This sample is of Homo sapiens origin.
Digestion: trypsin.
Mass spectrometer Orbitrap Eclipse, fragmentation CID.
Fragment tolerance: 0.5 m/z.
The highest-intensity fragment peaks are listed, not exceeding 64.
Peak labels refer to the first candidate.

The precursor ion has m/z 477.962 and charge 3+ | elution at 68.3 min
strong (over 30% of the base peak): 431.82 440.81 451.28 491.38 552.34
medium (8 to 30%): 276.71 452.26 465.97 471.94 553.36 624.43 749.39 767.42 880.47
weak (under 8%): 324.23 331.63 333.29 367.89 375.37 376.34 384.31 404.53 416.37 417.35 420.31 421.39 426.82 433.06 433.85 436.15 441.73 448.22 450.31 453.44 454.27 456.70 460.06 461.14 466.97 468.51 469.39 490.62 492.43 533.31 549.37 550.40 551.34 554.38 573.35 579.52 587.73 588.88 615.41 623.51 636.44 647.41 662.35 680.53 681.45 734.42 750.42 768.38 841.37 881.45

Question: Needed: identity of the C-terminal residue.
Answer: K (lysine).

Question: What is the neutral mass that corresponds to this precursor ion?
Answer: 1430.864 Da, from (m/z − 1.00728) × 3.

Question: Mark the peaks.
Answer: 276.71 -> y2 2+; 431.82 -> b5-H2O 2+; 440.81 -> b5 2+; 450.31 -> y5 2+; 451.28 -> y1; 452.26 -> y1 M+1; 471.94 -> precursor-H2O 3+; 491.38 -> b6 2+; 533.31 -> b2; 552.34 -> y2; 553.36 -> y2 M+1; 749.39 -> b4-H2O; 750.42 -> b4-H2O M+1; 767.42 -> b4; 768.38 -> b4 M+1; 880.47 -> b5; 881.45 -> b5 M+1

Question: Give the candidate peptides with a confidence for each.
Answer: [+304.2071]-LDFSITK[+304.2071]
Conf.: very strong
Competing matches: none

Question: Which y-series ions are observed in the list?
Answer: y1, y2 and y5.